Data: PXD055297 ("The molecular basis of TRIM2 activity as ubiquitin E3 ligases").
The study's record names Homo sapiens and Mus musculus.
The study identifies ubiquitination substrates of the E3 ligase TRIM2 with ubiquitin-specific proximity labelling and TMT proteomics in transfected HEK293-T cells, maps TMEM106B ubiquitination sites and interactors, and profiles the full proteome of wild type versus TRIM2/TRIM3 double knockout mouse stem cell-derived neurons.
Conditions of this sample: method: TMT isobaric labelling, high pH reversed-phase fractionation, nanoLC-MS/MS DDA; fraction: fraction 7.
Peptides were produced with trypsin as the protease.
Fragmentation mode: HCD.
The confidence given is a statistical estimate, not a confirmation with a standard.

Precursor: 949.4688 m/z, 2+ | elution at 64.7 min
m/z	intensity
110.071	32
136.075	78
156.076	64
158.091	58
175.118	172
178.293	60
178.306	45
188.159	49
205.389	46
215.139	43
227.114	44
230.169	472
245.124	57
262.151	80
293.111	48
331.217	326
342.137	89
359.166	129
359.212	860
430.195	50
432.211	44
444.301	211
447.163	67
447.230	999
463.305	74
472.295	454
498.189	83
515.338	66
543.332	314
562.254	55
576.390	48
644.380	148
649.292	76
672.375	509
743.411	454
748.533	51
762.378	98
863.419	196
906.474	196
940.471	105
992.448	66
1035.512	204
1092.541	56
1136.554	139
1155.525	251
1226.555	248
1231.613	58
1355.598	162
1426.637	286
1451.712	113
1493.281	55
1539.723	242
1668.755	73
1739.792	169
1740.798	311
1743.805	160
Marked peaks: 175.12: y1 +R, 262.15: y2 +S, 447.23: y4 +AN, 562.25: y5 +D, 649.29: y6 +S, 762.38: y7 +L, 863.42: y8 +T, 432.21: y8++, 992.45: y9 +E, 1155.53: y10 +Y, 1226.56: y11 +A, 1355.60: y12 +E, 1426.64: y13 +A, 1539.72: y14 +I, 359.21: b1 +[+229.1629]-E, 472.30: b2 +I, 543.33: b3 +A, 672.38: b4 +E, 743.41: b5 +A, 906.47: b6 +Y, 1035.51: b7 +E, 1136.55: b8 +T, 1451.71: b11 +LSD, 158.09: y1-NH3, 245.12: y2-NH3, 359.17: y3-NH3, 331.22: a1, 444.30: a2, 515.34: a3, 644.38: a4, 940.47: precursor-H2O++, 215.14: TL internal, 293.11: YE internal, 136.08: immonium Y, 230.17: tag ion
Hits:
- [+229.1629]-EIAEAYETLSDANSR - 0.99
Modified residues: a TMT 6/10/11-plex tag on the N-terminus; Molecular formula: C77[13C]4H129N20[15N]O31; Theoretical neutral mass: 1896.9268 Da; Error: -2.0 ppm; Explained intensity: 83%; Backbone bonds with an ion: 13 of 14; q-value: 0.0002; Organism: Mus musculus; Measured neutral mass: 1896.923 Da